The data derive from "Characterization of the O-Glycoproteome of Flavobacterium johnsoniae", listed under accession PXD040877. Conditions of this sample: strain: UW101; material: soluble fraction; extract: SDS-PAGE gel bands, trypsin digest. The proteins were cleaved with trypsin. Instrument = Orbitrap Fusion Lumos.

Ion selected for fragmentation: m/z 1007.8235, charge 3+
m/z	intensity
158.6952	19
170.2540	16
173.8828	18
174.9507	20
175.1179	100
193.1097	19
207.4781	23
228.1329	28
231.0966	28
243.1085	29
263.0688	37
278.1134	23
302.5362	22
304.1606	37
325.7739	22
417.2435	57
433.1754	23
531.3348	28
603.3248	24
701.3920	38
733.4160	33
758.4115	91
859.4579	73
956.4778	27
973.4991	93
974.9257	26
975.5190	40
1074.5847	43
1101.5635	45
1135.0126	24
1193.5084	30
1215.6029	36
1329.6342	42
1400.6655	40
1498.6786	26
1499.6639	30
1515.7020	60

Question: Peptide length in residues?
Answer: Number of residues: 27.

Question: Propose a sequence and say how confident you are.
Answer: {"KYNLTLQNVM(+15.99)DAVDANNQNTGGNIIER": "99%"}

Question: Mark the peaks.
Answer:
y(1)	175.1179
y(9)	973.4991
y(7)	758.4115
y(8)	859.4579
y(14)	1515.7020
y(3)	417.2435
y(10)	1101.5635
b(9)	1074.5847
y(12)	1329.6342
y(13)	1400.6655
b(8)	975.5190
y(6)	701.3920
int. M(+15.99)D	263.0688
y(2)	304.1606
y(11)	1215.6029
b(6)	733.4160
int. QN	243.1085
int. NL	228.1329
y(9)-17	956.4778
y(14)-17	1498.6786
int. YN	278.1134
int. VM(+15.99)DA	433.1754

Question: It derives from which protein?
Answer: Heavy metal efflux pump, CzcA family (Fjoh_4482, A5FBD3), residues 195 to 221.

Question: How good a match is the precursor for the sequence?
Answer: The calculated m/z comes out at 1007.8280, for an error of -4.5 ppm.

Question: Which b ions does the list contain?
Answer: b6, b8 and b9.

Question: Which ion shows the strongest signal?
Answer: m/z 175.1179 corresponds to y(1), i.e. the last residue (R), charge 1+.